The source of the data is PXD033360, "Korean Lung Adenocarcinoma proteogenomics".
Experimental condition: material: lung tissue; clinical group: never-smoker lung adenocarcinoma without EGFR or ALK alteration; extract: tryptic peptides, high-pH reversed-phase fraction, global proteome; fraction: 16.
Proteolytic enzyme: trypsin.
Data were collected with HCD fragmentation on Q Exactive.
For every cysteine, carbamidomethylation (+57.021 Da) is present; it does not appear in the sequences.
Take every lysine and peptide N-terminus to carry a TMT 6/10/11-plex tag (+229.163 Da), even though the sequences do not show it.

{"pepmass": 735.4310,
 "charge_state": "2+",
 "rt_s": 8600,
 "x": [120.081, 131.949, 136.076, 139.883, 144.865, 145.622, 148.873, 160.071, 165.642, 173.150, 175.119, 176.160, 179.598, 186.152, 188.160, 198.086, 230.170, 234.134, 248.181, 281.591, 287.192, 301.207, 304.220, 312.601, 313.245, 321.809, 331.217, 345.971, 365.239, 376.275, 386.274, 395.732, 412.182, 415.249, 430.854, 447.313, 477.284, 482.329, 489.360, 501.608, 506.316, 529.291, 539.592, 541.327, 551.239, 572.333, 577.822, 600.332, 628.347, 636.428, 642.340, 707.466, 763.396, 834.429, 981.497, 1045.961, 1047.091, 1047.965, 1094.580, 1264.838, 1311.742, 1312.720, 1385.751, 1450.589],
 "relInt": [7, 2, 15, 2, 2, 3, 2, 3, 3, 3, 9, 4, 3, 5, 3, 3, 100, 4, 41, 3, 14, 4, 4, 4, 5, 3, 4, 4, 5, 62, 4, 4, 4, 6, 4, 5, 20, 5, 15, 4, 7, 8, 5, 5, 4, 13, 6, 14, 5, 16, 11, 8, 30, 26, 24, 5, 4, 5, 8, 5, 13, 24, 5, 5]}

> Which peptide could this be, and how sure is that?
{"GQGGAYAFLK": "99%"}

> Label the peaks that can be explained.
tag ion (230.17); y1 (376.28); b6 (763.40); b7 (834.43); b8 (981.50); y3 (636.43); y2 (489.36); imm Y (136.08); b5 (600.33); b1 (287.19); a5 (572.33); y4 (707.47); b9 (1094.58); b4 (529.29); imm F (120.08); b2 (415.25)

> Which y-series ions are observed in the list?
y1, y2, y3 and y4.

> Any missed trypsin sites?
No missed cleavages.

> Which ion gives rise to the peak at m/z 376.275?
The peak at m/z 376.275 belongs to y1, i.e. the last residue (K), charge 1+.

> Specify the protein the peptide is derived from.
Putative RNA-binding protein 15B (RBM15B, Q8NDT2), residues 374 to 383.